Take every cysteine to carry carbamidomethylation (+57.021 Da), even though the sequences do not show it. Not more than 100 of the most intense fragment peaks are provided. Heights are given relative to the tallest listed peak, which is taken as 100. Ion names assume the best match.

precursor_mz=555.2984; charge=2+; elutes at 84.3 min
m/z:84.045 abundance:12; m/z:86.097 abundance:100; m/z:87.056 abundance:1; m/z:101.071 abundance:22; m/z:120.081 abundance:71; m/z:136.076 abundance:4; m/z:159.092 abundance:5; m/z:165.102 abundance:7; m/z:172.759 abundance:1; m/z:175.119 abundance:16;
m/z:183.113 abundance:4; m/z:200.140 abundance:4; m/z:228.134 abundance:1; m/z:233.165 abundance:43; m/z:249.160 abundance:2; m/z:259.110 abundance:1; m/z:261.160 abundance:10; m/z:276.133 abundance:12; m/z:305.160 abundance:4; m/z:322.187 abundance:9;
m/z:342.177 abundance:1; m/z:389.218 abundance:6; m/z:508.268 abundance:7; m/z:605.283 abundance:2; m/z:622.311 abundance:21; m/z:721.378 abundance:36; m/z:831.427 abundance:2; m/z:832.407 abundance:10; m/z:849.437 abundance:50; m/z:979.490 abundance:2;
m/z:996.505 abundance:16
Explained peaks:
175.119 → y(1) +R
322.187 → y(2) +F
508.268 → y(3) +W
622.311 → y(4) +N
721.378 → y(5) +V
849.437 → y(6) +Q
996.505 → y(7) +F
261.160 → b(2) +IF
389.218 → b(3) +Q
305.160 → y(2)-17
605.283 → y(4)-17
832.407 → y(6)-17
233.165 → a(2)
200.140 → internal-QV-28
228.134 → internal-QV
276.133 → internal-FQ
342.177 → internal-QVN
84.045 → Q-17 immonium
86.097 → L/I immonium
87.056 → N immonium
101.071 → Q immonium
120.081 → F immonium
159.092 → W immonium
Top candidate: IFQVNWFR
Certainty: confident
Modifications: none | Monoisotopic mass: 1108.5818 Da | Precursor mass error: +0.4 ppm | Backbone bonds with an ion: 7 of 7 | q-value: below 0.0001

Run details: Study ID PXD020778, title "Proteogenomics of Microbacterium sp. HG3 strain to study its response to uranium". The sample derives from Microbacterium sp. The sample: strain: HG3. Cleaved with trypsin. Recorded on Q Exactive HF.